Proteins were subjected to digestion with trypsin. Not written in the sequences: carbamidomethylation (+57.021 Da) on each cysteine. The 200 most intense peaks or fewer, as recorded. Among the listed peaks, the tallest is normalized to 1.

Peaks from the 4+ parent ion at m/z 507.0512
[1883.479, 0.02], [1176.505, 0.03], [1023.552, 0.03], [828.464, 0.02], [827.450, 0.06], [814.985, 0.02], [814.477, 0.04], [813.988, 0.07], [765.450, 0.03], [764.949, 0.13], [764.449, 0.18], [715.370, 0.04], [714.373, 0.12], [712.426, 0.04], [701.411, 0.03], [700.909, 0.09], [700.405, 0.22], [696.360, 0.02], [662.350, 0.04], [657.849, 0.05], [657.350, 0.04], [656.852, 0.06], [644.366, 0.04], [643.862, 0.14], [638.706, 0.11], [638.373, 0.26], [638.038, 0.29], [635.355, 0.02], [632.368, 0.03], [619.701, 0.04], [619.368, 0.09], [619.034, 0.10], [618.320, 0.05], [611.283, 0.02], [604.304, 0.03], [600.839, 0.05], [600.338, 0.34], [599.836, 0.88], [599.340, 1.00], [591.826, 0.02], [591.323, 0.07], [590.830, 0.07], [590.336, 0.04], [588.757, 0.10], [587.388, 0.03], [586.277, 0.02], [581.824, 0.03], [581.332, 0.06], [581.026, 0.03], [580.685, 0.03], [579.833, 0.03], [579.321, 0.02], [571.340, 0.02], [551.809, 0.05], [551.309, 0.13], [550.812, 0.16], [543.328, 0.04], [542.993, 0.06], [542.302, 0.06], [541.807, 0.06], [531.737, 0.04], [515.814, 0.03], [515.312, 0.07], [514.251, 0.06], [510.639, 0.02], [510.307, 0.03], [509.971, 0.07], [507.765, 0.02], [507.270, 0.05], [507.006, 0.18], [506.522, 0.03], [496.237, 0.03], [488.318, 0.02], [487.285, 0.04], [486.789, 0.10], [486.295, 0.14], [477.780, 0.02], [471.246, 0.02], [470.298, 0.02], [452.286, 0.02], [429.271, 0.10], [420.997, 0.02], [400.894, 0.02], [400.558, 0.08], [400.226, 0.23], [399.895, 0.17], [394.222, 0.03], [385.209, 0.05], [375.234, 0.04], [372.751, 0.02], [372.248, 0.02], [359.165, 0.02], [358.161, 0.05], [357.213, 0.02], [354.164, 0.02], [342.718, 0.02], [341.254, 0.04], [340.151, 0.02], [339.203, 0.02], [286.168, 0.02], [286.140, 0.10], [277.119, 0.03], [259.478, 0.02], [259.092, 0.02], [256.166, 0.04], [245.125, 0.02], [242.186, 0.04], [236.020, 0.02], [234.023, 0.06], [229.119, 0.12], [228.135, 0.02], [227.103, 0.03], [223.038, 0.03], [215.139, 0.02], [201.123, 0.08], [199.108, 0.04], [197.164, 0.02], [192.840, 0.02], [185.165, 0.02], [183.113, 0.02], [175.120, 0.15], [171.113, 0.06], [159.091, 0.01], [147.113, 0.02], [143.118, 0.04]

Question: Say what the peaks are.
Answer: 175.120 y1; 515.312 y9++; 579.833 y10++; 643.862 y11++; 700.405 y12++; 764.449 y13++; 509.971 y13+++; 813.988 y14++; 542.993 y14+++; 580.685 y15+++; 619.034 y16+++; 638.038 y17+++; 171.113 b2; 286.140 b3; 635.355 y11-NH3++; 143.118 a2; 385.209 internal GDIV; 510.307 y13+++ 13C; 510.639 y13+++ 13C2; 515.814 y9++ 13C; 543.328 y14+++ 13C; 619.368 y16+++ 13C; 619.701 y16+++ 13C2; 638.373 y17+++ 13C; 638.706 y17+++ 13C2; 644.366 y11++ 13C; 700.909 y12++ 13C; 701.411 y12++ 13C2; 764.949 y13++ 13C; 765.450 y13++ 13C2

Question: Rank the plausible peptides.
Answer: {"LGDIVKIQETRPLSATKR": "99%"}
Apparently also in the isolation window: IKVEELDPENNRVILSR, charge 4, m/z 506.78; its peaks: 242.186 b2; 341.254 b3; 375.234 y3; 470.298 b4; 488.318 y4; 587.388 y5; 599.340 b5; 712.426 b6; 827.450 b7